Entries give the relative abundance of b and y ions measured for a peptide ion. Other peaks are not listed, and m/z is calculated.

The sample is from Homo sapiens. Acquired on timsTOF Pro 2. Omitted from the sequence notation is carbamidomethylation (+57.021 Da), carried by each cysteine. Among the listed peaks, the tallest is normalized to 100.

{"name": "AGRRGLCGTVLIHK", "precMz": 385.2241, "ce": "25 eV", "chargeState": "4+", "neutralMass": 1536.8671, "peaks": {"284.172": [80, "y2"],"306.190": [89, "b6 2+"],"386.206": [92, "b7 2+"],"397.256": [53, "y3"],"414.716": [84, "b8 2+"],"441.268": [85, "b4"],"465.240": [94, "b9 2+"],"510.340": [96, "y4"],"514.775": [60, "b10 2+"],"571.317": [100, "b11 2+"],"609.408": [53, "y5"],"611.374": [63, "b6"],"771.404": [15, "b7"],"929.473": [31, "b9"]}}

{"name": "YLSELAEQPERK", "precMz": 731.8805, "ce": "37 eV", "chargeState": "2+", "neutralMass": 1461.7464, "peaks": {"277.155": [36, "b2"],"303.214": [25, "y2"],"364.187": [88, "b3"],"493.229": [57, "b4"],"529.309": [58, "y4"],"606.313": [73, "b5"],"657.368": [67, "y5"],"677.350": [66, "b6"],"786.410": [34, "y6"],"857.448": [60, "y7"],"970.532": [100, "y8"],"1099.574": [51, "y9"],"1186.606": [81, "y10"]}}

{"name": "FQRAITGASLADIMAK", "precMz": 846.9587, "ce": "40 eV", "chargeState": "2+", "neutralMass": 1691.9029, "peaks": {"218.150": [9, "y2"],"349.190": [24, "y3"],"432.235": [17, "b3"],"462.274": [15, "y4"],"503.272": [12, "b4"],"577.301": [18, "y5"],"616.357": [5, "b5"],"648.339": [7, "y6"],"717.404": [16, "b6"],"761.423": [8, "y7"],"774.426": [22, "b7"],"848.455": [100, "y8"],"919.492": [7, "y9"],"932.495": [8, "b9"],"976.513": [8, "y10"],"1045.579": [9, "b10"],"1077.561": [6, "y11"],"1116.616": [12, "b11"],"1190.645": [8, "y12"],"1231.643": [22, "b12"],"1344.727": [21, "b13"],"1475.767": [5, "b14"],"1546.805": [5, "b15"]}}

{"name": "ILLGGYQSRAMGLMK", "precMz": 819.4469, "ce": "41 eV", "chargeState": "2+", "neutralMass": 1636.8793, "peaks": {"391.237": [100, "y3"],"448.259": [70, "y4"],"617.366": [84, "b6"],"650.336": [66, "y6"],"745.424": [63, "b7"],"806.438": [78, "y7"],"832.456": [13, "b8"],"893.470": [56, "y8"],"988.557": [16, "b9"],"1021.528": [23, "y9"],"1184.591": [45, "y10"],"1241.613": [60, "y11"],"1247.656": [56, "b12"],"1298.634": [72, "y12"],"1360.741": [30, "b13"],"1411.719": [56, "y13"],"1491.781": [20, "b14"]}}

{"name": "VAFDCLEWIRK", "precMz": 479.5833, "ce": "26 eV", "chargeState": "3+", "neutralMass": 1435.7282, "peaks": {"502.771": [82, "y7 2+"],"560.284": [72, "y8 2+"],"602.377": [49, "y4"],"633.819": [59, "y9 2+"],"669.337": [100, "y10 2+"],"731.420": [55, "y5"],"844.504": [35, "y6"],"1004.535": [31, "y7"],"1119.562": [25, "y8"]}}

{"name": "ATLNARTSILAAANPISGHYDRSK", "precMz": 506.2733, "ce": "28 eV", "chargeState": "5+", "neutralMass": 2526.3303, "peaks": {"390.246": [18, "y3"],"403.201": [75, "y6 2+"],"431.712": [40, "y7 2+"],"475.228": [36, "y8 2+"],"521.306": [15, "b10 2+"],"531.770": [29, "y9 2+"],"556.825": [24, "b11 2+"],"580.296": [100, "y10 2+"],"592.343": [31, "b12 2+"],"627.357": [29, "b6"],"668.336": [21, "y5"],"672.836": [44, "y12 2+"],"728.405": [26, "b7"],"800.416": [40, "y15 2+"],"805.395": [27, "y6"],"815.437": [15, "b8"],"862.417": [41, "y7"],"928.521": [32, "b9"],"949.449": [61, "y8"],"1041.605": [10, "b10"],"1062.533": [16, "y9"],"1064.567": [26, "y20 2+"],"1112.642": [16, "b11"],"1159.585": [25, "y10"],"1183.679": [3, "b12"]}}

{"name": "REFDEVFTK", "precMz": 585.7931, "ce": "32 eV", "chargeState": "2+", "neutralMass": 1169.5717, "peaks": {"248.160": [28, "y2"],"395.229": [30, "y3"],"433.219": [39, "b3"],"494.297": [39, "y4"],"548.246": [39, "b4"],"623.340": [38, "y5"],"677.289": [67, "b5"],"738.367": [19, "y6"],"776.357": [100, "b6"],"885.435": [16, "y7"],"923.426": [51, "b7"],"1024.473": [38, "b8"]}}

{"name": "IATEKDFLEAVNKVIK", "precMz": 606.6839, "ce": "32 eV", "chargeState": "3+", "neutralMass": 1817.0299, "peaks": {"260.197": [31, "y2"],"286.176": [20, "b3"],"350.739": [41, "y6 2+"],"359.265": [18, "y3"],"386.258": [63, "y7 2+"],"415.219": [18, "b4"],"450.779": [20, "y8 2+"],"487.360": [27, "y4"],"507.321": [46, "y9 2+"],"524.271": [32, "b9 2+"],"543.314": [34, "b5"],"559.790": [18, "b10 2+"],"580.856": [22, "y10 2+"],"601.403": [62, "y5"],"609.324": [10, "b11 2+"],"638.369": [20, "y11 2+"],"658.341": [6, "b6"],"666.346": [2, "b12 2+"],"700.472": [80, "y6"],"702.417": [40, "y12 2+"],"730.393": [30, "b13 2+"],"766.938": [33, "y13 2+"],"771.509": [95, "y7"],"779.927": [31, "b14 2+"],"805.409": [60, "b7"],"817.462": [94, "y14 2+"],"836.469": [15, "b15 2+"],"852.980": [100, "y15 2+"],"900.551": [97, "y8"],"918.493": [25, "b8"],"1013.635": [13, "y9"],"1047.536": [11, "b9"],"1118.573": [7, "b10"],"1160.704": [22, "y10"],"1217.641": [2, "b11"],"1275.731": [22, "y11"],"1331.684": [9, "b12"],"1403.826": [16, "y12"]}}

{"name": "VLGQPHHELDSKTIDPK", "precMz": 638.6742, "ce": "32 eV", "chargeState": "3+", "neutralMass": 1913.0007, "peaks": {"244.166": [100, "y2"],"398.240": [62, "b4"],"573.324": [44, "y5"],"721.873": [89, "b13 2+"],"758.891": [47, "y13 2+"],"835.928": [47, "b15 2+"],"851.431": [49, "y15 2+"],"898.453": [34, "b8"],"907.973": [52, "y16 2+"],"1126.564": [68, "b10"],"1145.605": [28, "y10"],"1213.596": [39, "b11"],"1282.664": [6, "y11"]}}

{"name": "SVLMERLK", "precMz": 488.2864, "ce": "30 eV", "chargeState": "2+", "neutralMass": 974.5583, "peaks": {"260.197": [18, "y2"],"300.192": [20, "b3"],"416.298": [20, "y3"],"545.341": [74, "y4"],"676.381": [93, "y5"],"716.376": [17, "b6"],"789.465": [100, "y6"],"829.460": [18, "b7"],"888.534": [18, "y7"]}}

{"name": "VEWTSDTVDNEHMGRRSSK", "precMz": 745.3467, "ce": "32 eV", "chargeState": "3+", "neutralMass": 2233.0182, "peaks": {"229.118": [71, "b2"],"415.198": [42, "b3"],"516.245": [51, "b4"],"601.296": [59, "y10 2+"],"708.344": [100, "y12 2+"],"758.868": [71, "y13 2+"],"816.381": [72, "y14 2+"],"859.897": [66, "y15 2+"],"910.421": [76, "y16 2+"],"1003.461": [66, "y17 2+"],"1067.982": [75, "y18 2+"]}}